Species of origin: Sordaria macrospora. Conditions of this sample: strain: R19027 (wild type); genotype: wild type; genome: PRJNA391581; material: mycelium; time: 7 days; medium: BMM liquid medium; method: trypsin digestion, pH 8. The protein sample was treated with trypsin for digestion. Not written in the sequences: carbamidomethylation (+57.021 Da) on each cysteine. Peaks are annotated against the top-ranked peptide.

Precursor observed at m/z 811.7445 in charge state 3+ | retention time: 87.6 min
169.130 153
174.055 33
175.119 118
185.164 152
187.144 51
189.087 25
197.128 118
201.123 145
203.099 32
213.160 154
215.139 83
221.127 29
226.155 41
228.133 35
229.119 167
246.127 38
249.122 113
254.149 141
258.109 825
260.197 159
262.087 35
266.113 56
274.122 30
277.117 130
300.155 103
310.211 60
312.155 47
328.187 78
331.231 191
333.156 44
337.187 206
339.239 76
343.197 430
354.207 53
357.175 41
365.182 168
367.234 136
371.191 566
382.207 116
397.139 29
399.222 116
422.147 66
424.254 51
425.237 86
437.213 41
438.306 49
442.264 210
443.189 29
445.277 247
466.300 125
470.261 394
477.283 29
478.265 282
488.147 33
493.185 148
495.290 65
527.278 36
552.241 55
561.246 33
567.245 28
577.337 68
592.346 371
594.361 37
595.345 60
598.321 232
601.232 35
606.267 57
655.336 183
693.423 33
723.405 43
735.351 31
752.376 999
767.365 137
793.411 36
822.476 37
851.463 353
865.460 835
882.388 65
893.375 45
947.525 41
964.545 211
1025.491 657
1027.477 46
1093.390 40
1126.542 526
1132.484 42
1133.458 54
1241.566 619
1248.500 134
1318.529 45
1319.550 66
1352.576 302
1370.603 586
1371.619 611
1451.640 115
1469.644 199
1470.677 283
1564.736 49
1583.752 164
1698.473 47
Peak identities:
- 260.197: y2
- 331.231: y3
- 445.277: y4
- 592.346: y5
- 752.376: y6
- 865.460: y7
- 1025.491: y8
- 1126.542: y9
- 1241.566: y10
- 1370.603: y11
- 258.109: b3
- 371.191: b4
- 470.261: b5
- 598.321: b6
- 655.336: b7
- 851.463: b9
- 964.545: b10
- 947.525: b10-17
- 343.197: a4
- 442.264: a5
- 185.164: LV-28 internal
- 197.128: PV internal
- 201.123: DL-28 internal
- 213.160: LV internal
- 228.133: VQ internal
- 229.119: DL internal
- 246.127: CL-28 internal
- 254.149: GPV internal
- 262.087: TC internal
- 274.122: CL internal
- 300.155: ADL internal
- 310.211: PVL internal
- 328.187: DLV internal
- 333.156: FNA internal
- 367.234: GPVL internal
- 382.207: VQGP internal
- 399.222: ADLV internal
- 422.147: CFN internal
- 493.185: CFNA internal
Hits:
#1 AADLVQGPVLVEDTCLCFNALK	very high, 99%
Mods: only the fixed ones; Calculated monoisotopic mass: 2432.2080 Da; Precursor mass error: +1.5 ppm; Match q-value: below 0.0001; Protein's organism: Sordaria macrospora